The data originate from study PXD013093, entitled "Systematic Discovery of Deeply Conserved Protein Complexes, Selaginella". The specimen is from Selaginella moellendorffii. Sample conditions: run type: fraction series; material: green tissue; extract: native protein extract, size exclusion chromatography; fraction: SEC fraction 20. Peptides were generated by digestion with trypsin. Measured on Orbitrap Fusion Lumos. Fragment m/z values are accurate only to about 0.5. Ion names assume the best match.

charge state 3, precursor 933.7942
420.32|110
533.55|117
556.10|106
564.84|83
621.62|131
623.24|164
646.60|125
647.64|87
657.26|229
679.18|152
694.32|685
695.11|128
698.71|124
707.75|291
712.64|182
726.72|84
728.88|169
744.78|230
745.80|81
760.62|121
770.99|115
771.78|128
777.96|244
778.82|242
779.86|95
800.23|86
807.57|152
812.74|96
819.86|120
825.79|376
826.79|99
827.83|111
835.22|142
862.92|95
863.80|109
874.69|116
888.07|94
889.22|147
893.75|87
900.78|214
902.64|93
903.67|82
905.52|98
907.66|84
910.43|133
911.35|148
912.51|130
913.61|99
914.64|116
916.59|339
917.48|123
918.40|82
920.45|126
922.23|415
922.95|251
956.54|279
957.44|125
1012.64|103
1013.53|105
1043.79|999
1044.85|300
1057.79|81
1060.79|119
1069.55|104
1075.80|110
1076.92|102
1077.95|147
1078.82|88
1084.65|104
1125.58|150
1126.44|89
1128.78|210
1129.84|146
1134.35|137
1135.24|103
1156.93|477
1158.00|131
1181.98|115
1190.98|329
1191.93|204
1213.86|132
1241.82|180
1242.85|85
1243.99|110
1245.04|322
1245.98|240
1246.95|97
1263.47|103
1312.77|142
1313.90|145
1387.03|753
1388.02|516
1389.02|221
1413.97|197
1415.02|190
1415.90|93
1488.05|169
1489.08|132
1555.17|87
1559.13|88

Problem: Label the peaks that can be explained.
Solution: 533.55: y5; 646.60: y6; 874.69: y8; 1075.80: y10; 1387.03: y13; 694.32: y13++; 1488.05: y14; 744.78: y14++; 1559.13: y15; 922.95: y18++; 956.54: b8; 1128.78: b10; 621.62: b11++; 1312.77: b12; 657.26: b12++; 1413.97: b13; 707.75: b13++; 1077.95: b20++; 1134.35: b21++; 1057.79: b9 or y10-H2O; 1190.98: y11 or b22++; 1241.82: b11 or y23++; 957.44: b8 isotope; 1129.84: b10 isotope; 1388.02: y13 isotope; 1415.02: b13 isotope; 1489.08: y14 isotope

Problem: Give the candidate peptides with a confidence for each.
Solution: MEGHTDWVTAIATPVDNSDIILSASR
Chance of being right: 0.99